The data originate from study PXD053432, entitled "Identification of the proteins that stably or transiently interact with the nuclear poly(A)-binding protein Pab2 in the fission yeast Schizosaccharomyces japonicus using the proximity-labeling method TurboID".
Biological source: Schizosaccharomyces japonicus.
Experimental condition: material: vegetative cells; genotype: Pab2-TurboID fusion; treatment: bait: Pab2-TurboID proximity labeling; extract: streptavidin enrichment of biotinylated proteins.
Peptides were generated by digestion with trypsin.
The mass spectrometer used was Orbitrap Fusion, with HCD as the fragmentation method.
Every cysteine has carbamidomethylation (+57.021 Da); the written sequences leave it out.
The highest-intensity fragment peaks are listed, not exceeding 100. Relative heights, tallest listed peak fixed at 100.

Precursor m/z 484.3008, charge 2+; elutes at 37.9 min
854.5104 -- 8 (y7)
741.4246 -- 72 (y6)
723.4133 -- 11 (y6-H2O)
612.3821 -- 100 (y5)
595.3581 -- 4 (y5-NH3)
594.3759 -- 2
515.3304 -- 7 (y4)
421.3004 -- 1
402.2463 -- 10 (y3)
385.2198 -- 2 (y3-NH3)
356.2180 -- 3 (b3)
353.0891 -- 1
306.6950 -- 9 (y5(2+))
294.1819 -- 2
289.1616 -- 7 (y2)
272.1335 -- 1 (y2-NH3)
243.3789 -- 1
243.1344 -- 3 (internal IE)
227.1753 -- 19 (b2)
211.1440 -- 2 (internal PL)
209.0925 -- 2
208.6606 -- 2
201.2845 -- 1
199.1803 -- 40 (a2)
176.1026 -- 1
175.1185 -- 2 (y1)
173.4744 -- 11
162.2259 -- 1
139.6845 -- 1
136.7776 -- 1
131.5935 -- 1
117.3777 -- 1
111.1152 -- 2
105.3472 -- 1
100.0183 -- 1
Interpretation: LIEPLLNR
Certainty: almost certain
Molecular formula: C44H78N12O12
Calculated monoisotopic mass: 966.5862 Da
Precursor error: +0.9 ppm
Share of listed intensity explained: 90%
Bonds covered: 7 of 7
Protein: Heat shock protein Pss1 (pss1, B6K708)
Location: 311-318
Taxon: Schizosaccharomyces japonicus
Precursor neutral mass: 966.587 Da